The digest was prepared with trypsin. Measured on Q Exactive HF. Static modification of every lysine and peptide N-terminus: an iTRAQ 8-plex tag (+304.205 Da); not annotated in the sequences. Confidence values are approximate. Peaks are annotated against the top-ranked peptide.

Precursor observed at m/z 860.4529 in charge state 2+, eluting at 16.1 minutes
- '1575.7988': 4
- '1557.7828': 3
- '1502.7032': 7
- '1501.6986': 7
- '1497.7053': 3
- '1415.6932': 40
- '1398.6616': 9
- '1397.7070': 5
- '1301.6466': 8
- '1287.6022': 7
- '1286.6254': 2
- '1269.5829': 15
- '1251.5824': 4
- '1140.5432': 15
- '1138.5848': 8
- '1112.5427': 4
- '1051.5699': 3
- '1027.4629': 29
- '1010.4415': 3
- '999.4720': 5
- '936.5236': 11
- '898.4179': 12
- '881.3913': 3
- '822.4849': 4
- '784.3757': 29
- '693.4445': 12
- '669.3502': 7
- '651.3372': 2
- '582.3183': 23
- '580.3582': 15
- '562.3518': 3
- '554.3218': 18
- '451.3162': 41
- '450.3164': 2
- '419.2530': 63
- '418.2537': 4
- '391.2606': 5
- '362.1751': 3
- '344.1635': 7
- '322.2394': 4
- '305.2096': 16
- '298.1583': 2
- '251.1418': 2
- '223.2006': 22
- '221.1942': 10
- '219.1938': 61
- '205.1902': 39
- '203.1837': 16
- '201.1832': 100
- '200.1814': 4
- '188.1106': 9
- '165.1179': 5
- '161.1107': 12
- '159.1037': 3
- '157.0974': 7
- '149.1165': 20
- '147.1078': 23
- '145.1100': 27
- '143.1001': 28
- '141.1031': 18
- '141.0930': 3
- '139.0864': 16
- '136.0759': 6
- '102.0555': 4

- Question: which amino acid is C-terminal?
  K, that is, lysine.

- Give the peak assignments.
  102.0555 immonium E; 136.0759 immonium Y; 305.2096 cleaved tag; 391.2606 a1; 419.2530 b1; 451.3162 y1; 554.3218 a2; 562.3518 y2-18; 580.3582 y2; 582.3183 b2; 651.3372 y8^2; 669.3502 b3; 693.4445 y3; 784.3757 b4; 822.4849 y4; 881.3913 b5-17; 898.4179 b5; 936.5236 y5; 999.4720 a6; 1010.4415 b6-17; 1027.4629 b6; 1112.5427 a7; 1138.5848 y7; 1140.5432 b7; 1251.5824 b8-18; 1269.5829 b8; 1301.6466 y8

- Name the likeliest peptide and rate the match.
  NYSDNELEK [confident]

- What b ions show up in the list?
  b1, b2, b3, b4, b5, b6, b7 and b8.

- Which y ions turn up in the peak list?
  y1, y2, y3, y4, y5, y7 and y8.